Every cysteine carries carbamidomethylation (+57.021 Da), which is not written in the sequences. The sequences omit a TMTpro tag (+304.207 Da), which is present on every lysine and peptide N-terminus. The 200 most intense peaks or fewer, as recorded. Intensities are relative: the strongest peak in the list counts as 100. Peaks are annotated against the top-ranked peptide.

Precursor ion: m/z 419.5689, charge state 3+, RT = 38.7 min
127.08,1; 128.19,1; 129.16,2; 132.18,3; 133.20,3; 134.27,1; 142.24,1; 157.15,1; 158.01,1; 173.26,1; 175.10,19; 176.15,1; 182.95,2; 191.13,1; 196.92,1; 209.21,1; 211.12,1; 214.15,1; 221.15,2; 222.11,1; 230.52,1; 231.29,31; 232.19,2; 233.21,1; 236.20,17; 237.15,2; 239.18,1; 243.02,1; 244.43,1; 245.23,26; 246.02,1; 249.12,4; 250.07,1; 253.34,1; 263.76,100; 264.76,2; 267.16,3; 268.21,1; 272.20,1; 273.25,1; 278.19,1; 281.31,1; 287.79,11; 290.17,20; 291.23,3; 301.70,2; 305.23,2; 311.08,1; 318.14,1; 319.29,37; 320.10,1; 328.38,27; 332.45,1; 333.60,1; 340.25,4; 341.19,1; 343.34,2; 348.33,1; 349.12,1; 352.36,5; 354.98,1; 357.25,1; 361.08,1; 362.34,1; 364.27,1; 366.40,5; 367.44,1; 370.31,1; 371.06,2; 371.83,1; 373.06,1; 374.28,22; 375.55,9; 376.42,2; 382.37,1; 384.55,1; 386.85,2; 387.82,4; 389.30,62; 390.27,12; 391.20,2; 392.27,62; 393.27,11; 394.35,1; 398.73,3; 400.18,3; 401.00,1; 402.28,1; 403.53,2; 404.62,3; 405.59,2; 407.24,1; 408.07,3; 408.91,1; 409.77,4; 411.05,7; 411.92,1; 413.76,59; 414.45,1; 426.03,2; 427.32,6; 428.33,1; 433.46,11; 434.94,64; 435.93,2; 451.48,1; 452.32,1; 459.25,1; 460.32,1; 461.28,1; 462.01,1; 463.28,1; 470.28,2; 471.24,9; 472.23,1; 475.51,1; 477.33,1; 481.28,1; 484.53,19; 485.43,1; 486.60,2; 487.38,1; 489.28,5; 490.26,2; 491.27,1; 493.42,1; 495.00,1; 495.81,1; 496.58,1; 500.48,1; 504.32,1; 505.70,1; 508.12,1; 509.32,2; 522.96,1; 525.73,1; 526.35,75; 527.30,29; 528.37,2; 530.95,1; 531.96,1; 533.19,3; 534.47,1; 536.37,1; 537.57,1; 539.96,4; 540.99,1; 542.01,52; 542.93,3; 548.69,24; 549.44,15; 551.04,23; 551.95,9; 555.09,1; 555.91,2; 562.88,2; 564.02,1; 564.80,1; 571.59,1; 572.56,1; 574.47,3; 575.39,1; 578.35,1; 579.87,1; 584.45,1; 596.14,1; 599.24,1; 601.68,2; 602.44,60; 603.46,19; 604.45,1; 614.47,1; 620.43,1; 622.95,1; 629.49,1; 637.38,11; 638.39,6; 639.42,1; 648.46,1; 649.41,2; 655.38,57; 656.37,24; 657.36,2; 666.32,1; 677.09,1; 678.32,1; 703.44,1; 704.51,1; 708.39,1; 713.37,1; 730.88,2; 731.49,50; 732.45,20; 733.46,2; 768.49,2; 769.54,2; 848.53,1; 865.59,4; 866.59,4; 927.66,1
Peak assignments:
y4^2	263.76
y4	526.35
b5^2	434.94
b1	392.27
y3	389.30
b3	602.44
prec-H2O^3	413.76
y5	655.38
b7^2	542.01
b4	731.49
y4 isotope	527.30
y5^2	328.38
b2^2	245.23
y5 isotope	656.37
b4 isotope	732.45
y2	290.17
b6^2	484.53
y1	175.10
b3 isotope	603.46
y3 isotope	390.27
y7^2	433.46
b1 isotope	393.27
y5-H2O	637.38
b2	489.28
b4^2	366.40
y7	865.59
a3	574.47
y6	768.49
b2 isotope	490.26
Candidate sequences:
* SPIEHVDR (confidence 0.99)
PTMs: only the fixed ones
Share of listed intensity explained: 68%
Species: Streptomyces venezuelae
Precursor neutral mass: 1255.685 Da

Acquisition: The sample analysed here came from Streptomyces venezuelae. Sample details: strain: NRRL B-65442; material: mycelium from agar colonies; time: 5 days; mixed channels: wild type and mtrA deletion, each on MYM agar and R2YE agar; genome: NZ_CP018074.1. Cleavage enzyme: trypsin. Fragmentation was carried out by CID, with Orbitrap Eclipse as the instrument. Fragments were measured at unit resolution, so match them within 0.5 m/z.